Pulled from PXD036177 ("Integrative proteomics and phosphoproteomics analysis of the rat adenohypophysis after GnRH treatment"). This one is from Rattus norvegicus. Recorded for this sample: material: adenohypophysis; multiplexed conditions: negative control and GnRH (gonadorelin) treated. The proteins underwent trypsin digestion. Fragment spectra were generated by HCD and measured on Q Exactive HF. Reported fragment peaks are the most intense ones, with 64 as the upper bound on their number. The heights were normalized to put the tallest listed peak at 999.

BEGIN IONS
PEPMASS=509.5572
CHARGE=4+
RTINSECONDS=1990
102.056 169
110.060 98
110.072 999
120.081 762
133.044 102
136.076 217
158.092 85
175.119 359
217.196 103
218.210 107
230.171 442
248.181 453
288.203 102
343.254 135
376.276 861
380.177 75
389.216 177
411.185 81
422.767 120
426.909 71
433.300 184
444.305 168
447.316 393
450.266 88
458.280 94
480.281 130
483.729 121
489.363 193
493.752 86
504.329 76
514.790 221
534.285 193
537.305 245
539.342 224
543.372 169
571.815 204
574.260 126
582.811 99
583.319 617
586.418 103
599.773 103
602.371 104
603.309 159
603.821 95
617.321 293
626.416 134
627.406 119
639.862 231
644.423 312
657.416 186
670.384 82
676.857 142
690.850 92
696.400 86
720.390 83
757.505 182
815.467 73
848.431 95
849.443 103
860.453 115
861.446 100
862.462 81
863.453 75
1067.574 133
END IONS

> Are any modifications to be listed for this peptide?
Yes, it is modified: a TMT 6/10/11-plex tag on the N-terminus and a TMT 6/10/11-plex tag on K9.

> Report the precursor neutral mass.
First m/z − 1.00728, then × 4: 2034.200 Da.

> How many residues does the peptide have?
Number of residues: 14.

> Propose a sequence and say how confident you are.
[+229.1629]-ITVTIIHEK[+229.1629]GSELH [0.99]

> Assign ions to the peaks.
H immonium	110.072
y8++	583.319
cleaved tag	230.171
b4	644.423
y9++	639.862
y7++	514.790
b5	757.505
y8+++	389.216
b3	543.372
E immonium	102.056
b2	444.305
b1	343.254
b4-H2O	626.416
y6++	450.266
y10++	696.400
b7++	504.329
y9+++	426.909

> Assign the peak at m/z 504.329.
You are looking at b7++ at m/z 504.329, which corresponds to the first 7 residues (ITVTIIH), charge 2+.

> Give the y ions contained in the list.
y6, y7, y8, y9 and y10.

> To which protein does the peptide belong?
Kinesin-like protein KIF1B (Kif1b, O88658), residues 1294 to 1307 (shared; other genes: 1).